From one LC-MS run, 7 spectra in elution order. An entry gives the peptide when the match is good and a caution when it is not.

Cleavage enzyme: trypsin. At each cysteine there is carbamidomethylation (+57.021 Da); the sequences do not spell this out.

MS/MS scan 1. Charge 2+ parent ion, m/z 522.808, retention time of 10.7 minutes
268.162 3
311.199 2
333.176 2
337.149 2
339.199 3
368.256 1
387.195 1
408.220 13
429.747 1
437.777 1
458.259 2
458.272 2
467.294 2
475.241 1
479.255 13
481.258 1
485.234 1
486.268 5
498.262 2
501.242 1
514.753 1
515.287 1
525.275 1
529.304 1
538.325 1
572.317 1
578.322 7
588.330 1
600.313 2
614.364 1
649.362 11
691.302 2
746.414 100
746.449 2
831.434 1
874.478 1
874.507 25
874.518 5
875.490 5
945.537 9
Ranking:
#1 VAKPAVAFGGK | 0.99
Monoisotopic mass: 1043.6128 Da
Assigned peaks: 268.162 = internal PAV, 339.199 = internal PAVA, 408.220 = y4, 467.294 = b5, 479.255 = y5, 486.268 = internal PAVAF, 578.322 = y6, 649.362 = y7, 746.414 = y8, 874.518 = y9, 945.537 = y10

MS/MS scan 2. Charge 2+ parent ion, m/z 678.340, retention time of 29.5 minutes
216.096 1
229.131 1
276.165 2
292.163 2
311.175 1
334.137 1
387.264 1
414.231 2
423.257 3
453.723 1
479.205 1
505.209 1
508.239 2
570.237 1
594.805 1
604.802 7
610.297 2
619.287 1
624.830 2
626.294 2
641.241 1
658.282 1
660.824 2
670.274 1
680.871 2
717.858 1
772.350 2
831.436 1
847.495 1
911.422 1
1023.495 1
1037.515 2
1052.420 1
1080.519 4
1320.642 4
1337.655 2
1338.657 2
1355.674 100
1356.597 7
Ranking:
#1 FKGLDEDQLYK | 0.90
Monoisotopic mass: 1354.6769 Da
Assigned peaks: 276.165 = b2, 292.163 = y2-H2O, 423.257 = y3, 604.802 = y10++, 1023.495 = y8, 1080.519 = y9, 1355.674 = precursor

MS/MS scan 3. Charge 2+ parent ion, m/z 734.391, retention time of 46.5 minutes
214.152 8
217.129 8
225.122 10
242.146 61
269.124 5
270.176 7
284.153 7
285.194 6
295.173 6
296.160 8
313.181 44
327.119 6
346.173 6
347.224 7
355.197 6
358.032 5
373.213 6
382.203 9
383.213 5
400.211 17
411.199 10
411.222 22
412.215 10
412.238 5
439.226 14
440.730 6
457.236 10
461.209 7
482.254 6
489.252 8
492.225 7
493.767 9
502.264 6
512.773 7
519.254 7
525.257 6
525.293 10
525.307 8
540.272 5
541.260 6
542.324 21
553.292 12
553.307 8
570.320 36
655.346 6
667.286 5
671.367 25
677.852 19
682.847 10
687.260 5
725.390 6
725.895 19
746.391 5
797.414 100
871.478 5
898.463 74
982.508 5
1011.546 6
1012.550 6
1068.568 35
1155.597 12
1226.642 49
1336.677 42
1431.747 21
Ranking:
#1 LQASGITPFAATYK | 0.99
Monoisotopic mass: 1466.7769 Da
Assigned peaks: 214.152 = a2, 225.122 = b2-NH3, 242.146 = b2, 285.194 = a3, 295.173 = b3-H2O, 296.160 = b3-NH3, 313.181 = b3, 346.173 = internal TPF, 382.203 = b4-H2O, 400.211 = b4, 411.222 = y3, 439.226 = b5-H2O, 440.730 = y8-H2O++, 457.236 = b5, 482.254 = y4, 542.324 = a6, 553.292 = y5, 570.320 = b6, 671.367 = b7, 677.852 = y13++, 725.390 = precursor-H2O++, 797.414 = y7, 898.463 = y8, 1011.546 = y9, 1012.550 = y9 iso1, 1068.568 = y10, 1155.597 = y11, 1226.642 = y12, 1336.677 = y13-H2O

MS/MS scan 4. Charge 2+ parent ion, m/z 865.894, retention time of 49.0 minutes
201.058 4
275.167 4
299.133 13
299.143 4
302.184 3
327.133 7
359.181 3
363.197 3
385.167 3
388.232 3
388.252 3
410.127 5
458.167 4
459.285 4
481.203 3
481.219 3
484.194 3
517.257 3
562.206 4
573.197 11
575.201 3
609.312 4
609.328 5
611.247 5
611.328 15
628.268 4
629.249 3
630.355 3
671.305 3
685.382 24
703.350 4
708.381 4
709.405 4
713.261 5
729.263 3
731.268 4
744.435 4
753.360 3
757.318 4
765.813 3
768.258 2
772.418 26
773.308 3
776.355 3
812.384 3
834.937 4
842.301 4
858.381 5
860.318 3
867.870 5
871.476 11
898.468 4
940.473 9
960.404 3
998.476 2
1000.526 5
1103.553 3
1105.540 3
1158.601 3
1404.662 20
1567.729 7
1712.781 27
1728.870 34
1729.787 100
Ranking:
#1 YYMDGTEVSPEALAGK | 0.99
Monoisotopic mass: 1729.7869 Da
Assigned peaks: 275.167 = y3, 299.143 = a2, 327.133 = b2, 385.167 = internal SPEA, 388.252 = y4, 458.167 = b3, 459.285 = y5, 573.197 = b4, 685.382 = y7, 713.261 = b6-H2O, 731.268 = b6, 772.418 = y8, 842.301 = b7-H2O, 860.318 = b7, 871.476 = y9, 1000.526 = y10, 1158.601 = y12, 1404.662 = y14, 1567.729 = y15

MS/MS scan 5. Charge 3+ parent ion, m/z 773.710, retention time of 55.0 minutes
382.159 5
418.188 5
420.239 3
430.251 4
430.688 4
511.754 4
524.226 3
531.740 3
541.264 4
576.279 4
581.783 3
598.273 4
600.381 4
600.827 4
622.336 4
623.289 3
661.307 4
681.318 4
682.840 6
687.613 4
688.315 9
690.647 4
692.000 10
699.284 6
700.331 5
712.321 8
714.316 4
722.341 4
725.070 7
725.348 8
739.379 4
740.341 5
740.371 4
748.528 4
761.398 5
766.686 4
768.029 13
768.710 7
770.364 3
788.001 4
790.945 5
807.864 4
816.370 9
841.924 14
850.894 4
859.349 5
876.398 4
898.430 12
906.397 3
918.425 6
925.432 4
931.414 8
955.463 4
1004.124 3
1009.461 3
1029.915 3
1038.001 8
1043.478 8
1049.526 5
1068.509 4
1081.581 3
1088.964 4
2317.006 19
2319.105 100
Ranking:
#1 FVYNGGGFIGVGEPAAHQWQGK | 0.60
Assigned peaks: 511.754 = y9++, 576.279 = y10++, 682.840 = y13++, 739.379 = y14++, 768.029 = precursor-NH3+++, 898.430 = y18++, 955.463 = b9, 2319.105 = precursor

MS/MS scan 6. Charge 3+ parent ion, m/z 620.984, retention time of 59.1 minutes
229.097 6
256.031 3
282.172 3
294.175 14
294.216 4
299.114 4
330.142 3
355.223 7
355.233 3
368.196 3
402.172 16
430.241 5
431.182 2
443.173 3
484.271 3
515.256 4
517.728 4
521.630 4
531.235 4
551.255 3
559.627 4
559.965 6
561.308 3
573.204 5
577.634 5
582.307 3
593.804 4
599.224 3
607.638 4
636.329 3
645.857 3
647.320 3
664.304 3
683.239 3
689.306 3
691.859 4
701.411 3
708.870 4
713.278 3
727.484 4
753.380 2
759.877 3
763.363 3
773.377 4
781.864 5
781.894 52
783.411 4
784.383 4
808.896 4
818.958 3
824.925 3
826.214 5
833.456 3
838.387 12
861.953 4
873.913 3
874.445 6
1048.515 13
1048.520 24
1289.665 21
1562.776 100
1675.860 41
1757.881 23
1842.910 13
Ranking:
#1 NAICLQLPIGKEDDFK | 0.90
Monoisotopic mass: 1859.9451 Da
Assigned peaks: 355.233 = internal LQL, 636.329 = y11-H2O++, 763.363 = y6-H2O, 773.377 = y13-NH3++, 781.894 = y13++, 784.383 = b14++, 838.387 = y7, 1048.520 = y9, 1289.665 = y11, 1562.776 = y13, 1675.860 = y14

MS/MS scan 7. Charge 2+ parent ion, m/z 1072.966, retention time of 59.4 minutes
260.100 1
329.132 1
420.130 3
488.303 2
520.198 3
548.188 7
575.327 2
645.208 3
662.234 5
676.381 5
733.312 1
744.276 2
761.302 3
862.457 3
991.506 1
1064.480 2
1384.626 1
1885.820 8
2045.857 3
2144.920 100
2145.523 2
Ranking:
#1 VCCGANVDDYEWTSEVLK | 0.99
Monoisotopic mass: 2143.9191 Da
Assigned peaks: 260.100 = b2, 420.130 = b3, 488.303 = y4, 520.198 = a5, 548.188 = b5, 575.327 = y5, 645.208 = b6-NH3, 662.234 = b6, 676.381 = y6, 744.276 = b7-NH3, 761.302 = b7, 862.457 = y7, 991.506 = y8, 1384.626 = y11, 1885.820 = y16, 2045.857 = y17, 2144.920 = precursor